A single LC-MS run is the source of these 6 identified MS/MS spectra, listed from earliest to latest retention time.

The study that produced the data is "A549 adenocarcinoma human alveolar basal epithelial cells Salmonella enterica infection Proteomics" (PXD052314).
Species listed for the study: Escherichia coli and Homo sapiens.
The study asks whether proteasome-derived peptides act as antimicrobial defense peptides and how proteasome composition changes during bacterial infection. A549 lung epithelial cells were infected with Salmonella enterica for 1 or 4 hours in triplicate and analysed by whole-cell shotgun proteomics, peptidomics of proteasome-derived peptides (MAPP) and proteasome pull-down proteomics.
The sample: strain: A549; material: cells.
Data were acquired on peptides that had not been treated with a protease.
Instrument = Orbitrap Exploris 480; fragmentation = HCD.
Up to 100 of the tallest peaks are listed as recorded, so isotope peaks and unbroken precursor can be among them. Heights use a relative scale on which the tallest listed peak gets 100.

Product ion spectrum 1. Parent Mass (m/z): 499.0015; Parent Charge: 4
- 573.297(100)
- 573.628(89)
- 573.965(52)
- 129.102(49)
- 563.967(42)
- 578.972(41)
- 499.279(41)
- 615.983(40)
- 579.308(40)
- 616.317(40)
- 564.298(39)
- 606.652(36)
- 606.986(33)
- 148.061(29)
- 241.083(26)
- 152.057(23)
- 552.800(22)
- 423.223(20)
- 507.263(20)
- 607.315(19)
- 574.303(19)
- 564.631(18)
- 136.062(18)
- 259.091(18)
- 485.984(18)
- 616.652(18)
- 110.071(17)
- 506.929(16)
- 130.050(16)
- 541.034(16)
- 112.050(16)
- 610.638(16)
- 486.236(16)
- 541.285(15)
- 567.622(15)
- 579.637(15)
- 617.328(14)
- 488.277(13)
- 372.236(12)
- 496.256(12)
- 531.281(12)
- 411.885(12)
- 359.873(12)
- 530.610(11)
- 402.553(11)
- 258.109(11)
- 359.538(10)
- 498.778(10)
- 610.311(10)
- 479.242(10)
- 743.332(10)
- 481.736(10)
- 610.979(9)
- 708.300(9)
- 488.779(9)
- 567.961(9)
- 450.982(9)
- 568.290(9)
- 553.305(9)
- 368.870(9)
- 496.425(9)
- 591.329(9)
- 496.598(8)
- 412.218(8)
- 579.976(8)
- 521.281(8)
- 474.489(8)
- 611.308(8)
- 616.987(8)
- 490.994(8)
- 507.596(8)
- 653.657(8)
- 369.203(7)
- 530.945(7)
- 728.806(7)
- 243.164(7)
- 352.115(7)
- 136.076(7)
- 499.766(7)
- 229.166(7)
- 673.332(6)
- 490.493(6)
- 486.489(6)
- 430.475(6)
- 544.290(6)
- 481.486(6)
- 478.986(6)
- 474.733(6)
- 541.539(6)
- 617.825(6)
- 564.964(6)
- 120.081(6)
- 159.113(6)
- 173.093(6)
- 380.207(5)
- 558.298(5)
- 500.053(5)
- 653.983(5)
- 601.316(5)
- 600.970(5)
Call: RSKLGRYNEEERAQQE [highly likely]
Matched peaks: 148.061 (y1) | 372.236 (b3) | 243.164 (b4^2+) | 488.277 (b8^2+) | 552.800 (b9^2+) | 368.870 (b9^3+) | 411.885 (b10^3+) | 506.929 (b12^3+) | 530.610 (b13^3+) | 573.297 (b14^3+) | 615.983 (b15^3+) | 130.050 (y1-H2O) | 258.109 (y2-H2O) | 259.091 (y2-NH3) | 743.332 (y6-NH3) | 544.290 (b9-NH3^2+) | 673.332 (b11-NH3^2+) | 136.076 (imm(Y)) | 369.203 (b9^3+ 13C) | 412.218 (b10^3+ 13C) | 488.779 (b8^2+ 13C) | 507.263 (b12^3+ 13C) | 507.596 (b12^3+ 13C2) | 530.945 (b13^3+ 13C) | 531.281 (b13^3+ 13C2) | 553.305 (b9^2+ 13C) | 573.628 (b14^3+ 13C) | 573.965 (b14^3+ 13C2) | 574.303 (b14^3+ 13C3) | 616.317 (b15^3+ 13C) | 616.652 (b15^3+ 13C2) | 616.987 (b15^3+ 13C3)

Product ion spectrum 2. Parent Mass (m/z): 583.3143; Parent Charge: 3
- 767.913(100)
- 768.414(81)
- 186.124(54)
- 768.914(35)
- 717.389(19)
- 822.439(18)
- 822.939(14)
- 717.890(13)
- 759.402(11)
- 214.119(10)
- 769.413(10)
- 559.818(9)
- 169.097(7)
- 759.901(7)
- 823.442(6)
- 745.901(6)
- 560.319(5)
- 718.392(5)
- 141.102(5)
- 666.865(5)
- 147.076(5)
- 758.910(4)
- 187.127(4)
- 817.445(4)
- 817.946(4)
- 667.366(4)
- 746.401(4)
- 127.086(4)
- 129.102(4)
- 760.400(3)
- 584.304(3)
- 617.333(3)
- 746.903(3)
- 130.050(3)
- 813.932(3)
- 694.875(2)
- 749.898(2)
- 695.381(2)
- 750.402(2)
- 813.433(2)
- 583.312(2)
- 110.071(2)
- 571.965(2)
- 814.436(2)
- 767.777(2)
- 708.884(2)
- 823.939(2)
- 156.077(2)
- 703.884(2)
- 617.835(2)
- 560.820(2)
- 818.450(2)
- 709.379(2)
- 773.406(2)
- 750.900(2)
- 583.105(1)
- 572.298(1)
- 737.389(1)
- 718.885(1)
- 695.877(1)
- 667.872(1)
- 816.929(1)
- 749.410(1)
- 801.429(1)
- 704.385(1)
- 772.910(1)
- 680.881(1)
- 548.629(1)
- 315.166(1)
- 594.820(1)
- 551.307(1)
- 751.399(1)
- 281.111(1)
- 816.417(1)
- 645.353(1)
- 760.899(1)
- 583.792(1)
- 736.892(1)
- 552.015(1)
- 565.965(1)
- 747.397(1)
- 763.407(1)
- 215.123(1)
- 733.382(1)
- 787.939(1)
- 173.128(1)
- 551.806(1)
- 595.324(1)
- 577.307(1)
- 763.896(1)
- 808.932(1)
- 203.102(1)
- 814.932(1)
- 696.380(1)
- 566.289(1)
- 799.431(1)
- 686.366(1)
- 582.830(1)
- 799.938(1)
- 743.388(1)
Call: NVTTVDTKRRTETVQ [almost certain]
Matched peaks: 147.076 (y1) | 733.382 (y6) | 559.818 (y9^2+) | 617.333 (y10^2+) | 666.865 (y11^2+) | 717.389 (y12^2+) | 767.913 (y13^2+) | 817.445 (y14^2+) | 214.119 (b2) | 315.166 (b3) | 801.429 (b14^2+) | 130.050 (y1-NH3) | 551.307 (y9-NH3^2+) | 758.910 (y13-H2O^2+) | 759.402 (y13-NH3^2+) | 808.932 (y14-NH3^2+) | 743.388 (b13-NH3^2+) | 186.124 (a2) | 577.307 (p-H2O^3+) | 583.312 (p^3+) | 203.102 (internal TT) | 187.127 (a2 13C) | 215.123 (b2 13C) | 551.806 (y9-NH3^2+ 13C) | 560.319 (y9^2+ 13C) | 560.820 (y9^2+ 13C2) | 617.835 (y10^2+ 13C) | 667.366 (y11^2+ 13C) | 667.872 (y11^2+ 13C2) | 717.890 (y12^2+ 13C) | 718.392 (y12^2+ 13C2) | 759.901 (y13-NH3^2+ 13C) | 760.400 (y13-NH3^2+ 13C2) | 760.899 (y13-NH3^2+ 13C3) | 768.414 (y13^2+ 13C) | 768.914 (y13^2+ 13C2) | 769.413 (y13^2+ 13C3) | 817.946 (y14^2+ 13C) | 818.450 (y14^2+ 13C2)

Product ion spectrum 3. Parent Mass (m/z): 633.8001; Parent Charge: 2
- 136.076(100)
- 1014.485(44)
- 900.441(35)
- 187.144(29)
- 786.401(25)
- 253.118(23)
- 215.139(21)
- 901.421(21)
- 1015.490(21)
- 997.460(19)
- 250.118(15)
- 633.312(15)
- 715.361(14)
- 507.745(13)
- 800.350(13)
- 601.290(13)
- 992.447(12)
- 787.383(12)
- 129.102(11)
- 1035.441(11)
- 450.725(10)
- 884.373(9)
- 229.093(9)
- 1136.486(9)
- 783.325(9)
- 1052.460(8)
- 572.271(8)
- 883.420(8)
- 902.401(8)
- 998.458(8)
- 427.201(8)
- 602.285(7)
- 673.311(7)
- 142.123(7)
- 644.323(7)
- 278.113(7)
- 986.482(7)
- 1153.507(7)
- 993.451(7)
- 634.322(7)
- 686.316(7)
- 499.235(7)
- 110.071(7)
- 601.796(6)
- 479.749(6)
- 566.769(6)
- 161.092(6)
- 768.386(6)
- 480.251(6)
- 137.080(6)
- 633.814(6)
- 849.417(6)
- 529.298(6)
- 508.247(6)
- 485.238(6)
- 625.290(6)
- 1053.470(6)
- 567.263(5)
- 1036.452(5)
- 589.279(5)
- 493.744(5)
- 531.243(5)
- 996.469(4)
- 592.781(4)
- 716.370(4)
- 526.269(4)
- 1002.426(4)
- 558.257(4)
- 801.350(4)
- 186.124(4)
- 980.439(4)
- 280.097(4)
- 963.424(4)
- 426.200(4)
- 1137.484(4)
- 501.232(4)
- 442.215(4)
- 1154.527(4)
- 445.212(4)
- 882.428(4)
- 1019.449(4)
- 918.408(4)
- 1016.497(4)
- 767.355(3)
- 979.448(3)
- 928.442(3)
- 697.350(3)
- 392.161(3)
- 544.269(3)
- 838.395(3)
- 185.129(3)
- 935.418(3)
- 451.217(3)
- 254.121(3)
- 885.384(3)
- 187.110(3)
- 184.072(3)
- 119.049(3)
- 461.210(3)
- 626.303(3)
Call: ITGKEDAANNYA [almost certain]
Matched peaks: 253.118 (y2) | 1052.460 (y10) | 1153.507 (y11) | 215.139 (b2) | 529.298 (b5) | 644.323 (b6) | 715.361 (b7) | 786.401 (b8) | 900.441 (b9) | 450.725 (b9^2+) | 1014.485 (b10) | 507.745 (b10^2+) | 589.279 (b11^2+) | 1035.441 (y10-NH3) | 1136.486 (y11-NH3) | 697.350 (b7-H2O) | 768.386 (b8-H2O) | 882.428 (b9-H2O) | 883.420 (b9-NH3) | 442.215 (b9-NH3^2+) | 996.469 (b10-H2O) | 997.460 (b10-NH3) | 499.235 (b10-NH3^2+) | 187.144 (a2) | 625.290 (p-NH3^2+) | 186.124 (internal GK) | 229.093 (internal NN) | 250.118 (internal NY-CO) | 278.113 (internal NY) | 136.076 (imm(Y)) | 137.080 (imm(Y) 13C) | 254.121 (y2 13C) | 508.247 (b10^2+ 13C) | 716.370 (b7 13C) | 998.458 (b10-NH3 13C) | 1015.490 (b10 13C) | 1016.497 (b10 13C2) | 1036.452 (y10-NH3 13C) | 1053.470 (y10 13C) | 1137.484 (y11-NH3 13C)

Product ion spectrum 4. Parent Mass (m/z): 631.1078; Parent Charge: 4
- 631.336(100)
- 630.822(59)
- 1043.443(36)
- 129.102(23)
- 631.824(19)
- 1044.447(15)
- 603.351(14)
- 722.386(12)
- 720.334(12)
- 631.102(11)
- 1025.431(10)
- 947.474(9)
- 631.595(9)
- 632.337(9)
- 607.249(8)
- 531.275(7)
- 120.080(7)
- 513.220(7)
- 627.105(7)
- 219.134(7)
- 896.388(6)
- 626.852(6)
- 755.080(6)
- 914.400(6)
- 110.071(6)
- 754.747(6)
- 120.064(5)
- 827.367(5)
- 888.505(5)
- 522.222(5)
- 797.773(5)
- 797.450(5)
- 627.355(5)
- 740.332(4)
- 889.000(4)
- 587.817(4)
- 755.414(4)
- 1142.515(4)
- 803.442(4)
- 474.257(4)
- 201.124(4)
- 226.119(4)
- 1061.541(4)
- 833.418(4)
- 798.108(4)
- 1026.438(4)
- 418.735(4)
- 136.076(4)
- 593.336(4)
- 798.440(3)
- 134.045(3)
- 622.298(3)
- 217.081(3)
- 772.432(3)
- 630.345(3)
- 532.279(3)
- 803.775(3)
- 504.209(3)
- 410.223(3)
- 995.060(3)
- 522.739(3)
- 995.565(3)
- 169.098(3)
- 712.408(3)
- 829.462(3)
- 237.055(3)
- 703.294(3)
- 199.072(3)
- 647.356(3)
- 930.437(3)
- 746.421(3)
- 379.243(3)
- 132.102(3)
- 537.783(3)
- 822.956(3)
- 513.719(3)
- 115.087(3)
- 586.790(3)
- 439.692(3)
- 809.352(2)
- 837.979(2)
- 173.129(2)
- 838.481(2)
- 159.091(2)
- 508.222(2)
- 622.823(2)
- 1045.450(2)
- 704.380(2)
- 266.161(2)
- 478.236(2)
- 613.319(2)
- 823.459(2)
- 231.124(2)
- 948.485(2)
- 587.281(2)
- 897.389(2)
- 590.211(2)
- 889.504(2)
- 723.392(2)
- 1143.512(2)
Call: KGVTFNVTTVDTKRRTETVQKL [highly likely]
Matched peaks: 132.102 (y1) | 837.979 (y14^2+) | 888.505 (y15^2+) | 995.060 (y17^2+) | 647.356 (b6) | 746.421 (b7) | 754.747 (b20^3+) | 797.450 (b21^3+) | 169.098 (b2-NH3) | 829.462 (b8-H2O) | 626.852 (p-NH3^4+) | 120.080 (imm(F)) | 627.105 (p-NH3^4+ 13C) | 627.355 (p-NH3^4+ 13C2) | 755.080 (b20^3+ 13C) | 755.414 (b20^3+ 13C2) | 838.481 (y14^2+ 13C) | 889.000 (y15^2+ 13C) | 889.504 (y15^2+ 13C2) | 995.565 (y17^2+ 13C)
Probable co-eluting peptide: KHLVDEPQNLIKQNCD/3 at m/z 631.99, with 134.045 (y1) | 237.055 (y2) | 266.161 (b2) | 379.243 (b3) | 607.249 (y5) | 720.334 (y6) | 722.386 (b6) | 833.418 (y7) | 1061.541 (b9)

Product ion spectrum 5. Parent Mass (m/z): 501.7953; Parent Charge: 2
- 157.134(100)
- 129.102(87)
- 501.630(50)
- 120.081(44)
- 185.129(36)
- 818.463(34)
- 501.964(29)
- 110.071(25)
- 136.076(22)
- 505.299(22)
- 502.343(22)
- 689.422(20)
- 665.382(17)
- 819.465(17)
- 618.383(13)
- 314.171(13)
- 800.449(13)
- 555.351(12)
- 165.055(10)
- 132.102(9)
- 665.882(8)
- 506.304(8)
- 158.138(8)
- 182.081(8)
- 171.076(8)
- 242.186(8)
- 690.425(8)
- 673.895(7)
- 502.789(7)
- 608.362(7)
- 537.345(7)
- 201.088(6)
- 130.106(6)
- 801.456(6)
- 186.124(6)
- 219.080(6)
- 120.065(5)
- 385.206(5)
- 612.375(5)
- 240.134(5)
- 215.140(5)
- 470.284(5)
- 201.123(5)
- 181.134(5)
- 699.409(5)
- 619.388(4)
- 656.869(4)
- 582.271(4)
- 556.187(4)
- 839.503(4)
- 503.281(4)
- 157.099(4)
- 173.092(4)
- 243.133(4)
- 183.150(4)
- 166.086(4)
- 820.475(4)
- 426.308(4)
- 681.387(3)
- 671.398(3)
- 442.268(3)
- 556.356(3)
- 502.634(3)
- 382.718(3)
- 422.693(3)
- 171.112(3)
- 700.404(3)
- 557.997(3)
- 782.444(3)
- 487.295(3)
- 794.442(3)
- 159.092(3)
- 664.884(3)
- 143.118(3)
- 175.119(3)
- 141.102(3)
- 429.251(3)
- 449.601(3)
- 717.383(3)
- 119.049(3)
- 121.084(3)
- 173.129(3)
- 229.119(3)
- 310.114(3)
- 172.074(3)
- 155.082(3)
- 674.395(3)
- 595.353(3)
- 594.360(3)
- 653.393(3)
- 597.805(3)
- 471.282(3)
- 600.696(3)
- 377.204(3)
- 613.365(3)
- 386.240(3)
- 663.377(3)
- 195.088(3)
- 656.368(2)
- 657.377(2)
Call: AIEAIKLGST [highly likely] / EAIKLGSTAI [less likely]
Matched peaks for the leading candidate: 120.065 (y1) | 377.204 (y4) | 505.299 (y5) | 618.383 (y6) | 689.422 (y7) | 818.463 (y8) | 185.129 (b2) | 314.171 (b3) | 385.206 (b4) | 442.268 (b9^2+) | 800.449 (y8-H2O) | 157.134 (a2) | 386.240 (internal KLGS) | 426.308 (internal AIKL) | 158.138 (a2 13C) | 506.304 (y5 13C) | 619.388 (y6 13C) | 690.425 (y7 13C) | 801.456 (y8-H2O 13C) | 819.465 (y8 13C) | 820.475 (y8 13C2)

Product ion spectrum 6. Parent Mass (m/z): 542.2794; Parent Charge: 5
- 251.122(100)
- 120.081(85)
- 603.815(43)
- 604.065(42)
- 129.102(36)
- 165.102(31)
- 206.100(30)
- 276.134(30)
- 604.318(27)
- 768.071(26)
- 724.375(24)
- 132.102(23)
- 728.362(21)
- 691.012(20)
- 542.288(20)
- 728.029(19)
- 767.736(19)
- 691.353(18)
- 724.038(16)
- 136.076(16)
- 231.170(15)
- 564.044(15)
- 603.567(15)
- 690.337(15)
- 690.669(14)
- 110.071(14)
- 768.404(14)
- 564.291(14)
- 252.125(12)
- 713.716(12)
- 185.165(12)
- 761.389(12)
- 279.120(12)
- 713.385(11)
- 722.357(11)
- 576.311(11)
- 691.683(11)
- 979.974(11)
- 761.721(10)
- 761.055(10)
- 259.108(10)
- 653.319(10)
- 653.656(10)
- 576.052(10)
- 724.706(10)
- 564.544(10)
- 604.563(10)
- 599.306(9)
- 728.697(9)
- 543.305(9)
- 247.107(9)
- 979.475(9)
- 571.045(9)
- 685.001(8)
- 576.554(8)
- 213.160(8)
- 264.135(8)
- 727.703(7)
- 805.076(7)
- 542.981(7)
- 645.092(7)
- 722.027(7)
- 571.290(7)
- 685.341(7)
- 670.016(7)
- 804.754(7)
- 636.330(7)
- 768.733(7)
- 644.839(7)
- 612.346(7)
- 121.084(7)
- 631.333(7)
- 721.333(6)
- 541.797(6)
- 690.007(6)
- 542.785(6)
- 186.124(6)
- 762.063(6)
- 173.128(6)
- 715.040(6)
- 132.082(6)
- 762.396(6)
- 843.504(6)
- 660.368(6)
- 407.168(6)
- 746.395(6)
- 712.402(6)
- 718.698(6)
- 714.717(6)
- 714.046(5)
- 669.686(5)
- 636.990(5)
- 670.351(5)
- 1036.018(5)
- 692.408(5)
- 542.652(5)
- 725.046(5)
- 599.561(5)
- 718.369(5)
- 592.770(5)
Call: MFQYDSTHGKFHGTVKAENGKLVI [highly likely]
Matched peaks: 132.102 (y1) | 231.170 (y2) | 843.504 (y8) | 612.346 (y17^3+) | 713.385 (y20^3+) | 767.736 (y21^3+) | 279.120 (b2) | 407.168 (b3) | 213.160 (y2-H2O) | 251.122 (a2) | 110.071 (imm(H)) | 120.081 (imm(F)) | 136.076 (imm(Y)) | 121.084 (imm(F) 13C) | 252.125 (a2 13C) | 713.716 (y20^3+ 13C) | 714.046 (y20^3+ 13C2) | 768.071 (y21^3+ 13C) | 768.404 (y21^3+ 13C2) | 768.733 (y21^3+ 13C3)